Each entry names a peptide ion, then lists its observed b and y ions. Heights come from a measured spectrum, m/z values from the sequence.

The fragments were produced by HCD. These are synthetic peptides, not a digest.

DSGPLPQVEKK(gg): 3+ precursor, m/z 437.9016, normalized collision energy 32
203.066	24	b2
260.088	2	b3
261.156	18	y1
357.140	10	b4
389.251	28	y2
421.740	100	y6^2
470.225	10	b5
478.282	6	y7^2
518.293	26	y3
526.809	4	y8^2
555.319	2	y9^2
617.362	49	y4
745.420	16	y5
842.473	86	y6
955.557	5	y7

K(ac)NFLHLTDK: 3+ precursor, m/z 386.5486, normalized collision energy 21
147.113	25	y1
238.639	1	y4^2
285.156	22	b2
307.169	26	y5^2
341.687	47	b5^2
363.187	25	y3
363.711	16	y6^2
398.229	11	b6^2
432.224	27	b3
437.245	66	y7^2
448.753	5	b7^2
476.271	49	y4
494.267	100	y8^2
506.267	46	b8^2
545.308	14	b4
613.330	32	y5
682.367	13	b5
726.414	18	y6
795.451	2	b6

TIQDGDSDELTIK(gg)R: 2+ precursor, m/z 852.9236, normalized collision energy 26
175.119	21	y1
215.139	32	b2
343.198	22	b3
417.257	34	y2
458.225	11	b4
530.341	23	y3
624.315	8	y10^2
630.273	9	b6
631.389	46	y4
681.828	9	y11^2
717.305	3	b7
744.473	29	y5
745.858	100	y12^2
802.400	6	y13^2
832.332	3	b8
873.515	28	y6
961.375	6	b9
988.542	22	y7
1074.459	4	b10
1075.574	44	y8
1175.506	4	b11
1190.601	16	y9
1247.623	51	y10
1362.650	76	y11
1490.708	28	y12
1530.728	4	b13